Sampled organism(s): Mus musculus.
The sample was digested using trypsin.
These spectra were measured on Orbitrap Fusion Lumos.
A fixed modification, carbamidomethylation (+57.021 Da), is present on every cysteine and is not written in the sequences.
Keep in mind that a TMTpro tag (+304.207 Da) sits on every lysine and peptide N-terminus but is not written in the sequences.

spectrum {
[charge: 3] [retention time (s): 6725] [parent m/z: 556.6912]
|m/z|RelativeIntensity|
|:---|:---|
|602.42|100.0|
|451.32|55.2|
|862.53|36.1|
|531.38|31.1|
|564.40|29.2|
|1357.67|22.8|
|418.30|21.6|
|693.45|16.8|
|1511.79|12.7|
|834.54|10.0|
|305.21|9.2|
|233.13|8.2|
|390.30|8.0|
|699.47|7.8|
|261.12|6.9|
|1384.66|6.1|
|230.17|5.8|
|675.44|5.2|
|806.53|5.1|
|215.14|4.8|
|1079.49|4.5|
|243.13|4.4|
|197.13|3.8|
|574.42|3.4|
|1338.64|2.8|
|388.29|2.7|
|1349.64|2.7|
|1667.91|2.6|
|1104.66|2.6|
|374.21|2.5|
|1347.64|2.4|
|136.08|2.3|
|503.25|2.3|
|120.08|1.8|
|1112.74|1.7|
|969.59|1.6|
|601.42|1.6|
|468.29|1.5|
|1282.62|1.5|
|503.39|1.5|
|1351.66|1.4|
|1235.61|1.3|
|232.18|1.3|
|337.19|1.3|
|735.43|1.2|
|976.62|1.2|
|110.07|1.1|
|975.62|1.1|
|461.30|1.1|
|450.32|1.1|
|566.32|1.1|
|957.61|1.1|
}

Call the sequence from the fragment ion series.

Given a precursor m/z of 556.6912 and a charge of 3+, the neutral mass equals 1667.052 Da.

Series: y; read from: C-terminus; start: water plus a proton (19.018):
y1 451.32: +432.30 = K(+304.21)
y2 564.40: +113.08 = L/I
y3 693.45: +129.05 = E
y4 806.53: +113.08 = L/I
y5 969.59: +163.06 = Y
Last y ion to MH+: 698.47 = a stretch of undetermined residues

b series, N-terminal end first, starting from the mass of a proton (1.007):
b1 418.30: +417.29 = L/I with the terminal +304.21
b2 531.38: +113.08 = L/I
b3 602.42: +71.04 = A
b4 699.47: +97.05 = P
b5 862.53: +163.06 = Y
b6 975.62: +113.09 = L/I
b7 1104.66: +129.04 = E
Spacing between the final b ion and MH+ minus water: 545.39 = a gap consistent with K(+304.21) + L/I

Matched to ILAPYLEIK, 1667.052 Da calc. The ladders do not distinguish L from I.

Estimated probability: 99%
Annotated peaks: b(3) 602.42, y(1) 451.32, b(5) 862.53, b(2) 531.38, y(2) 564.40, b(1) 418.30, y(3) 693.45, a(5) 834.54, cleaved tag 305.21, internal PY-CO 233.13, a(1) 390.30, b(4) 699.47, internal PY 261.12, y(3)-H2O 675.44, y(4) 806.53, internal LE-CO 215.14, internal LE 243.13, a(3) 574.42, b(7) 1104.66, internal PYL 374.21, immonium Y 136.08, internal PYLE 503.25, y(5) 969.59, a(2) 503.39, b(6) M+1 976.62, b(6) 975.62, b(6)-H2O 957.61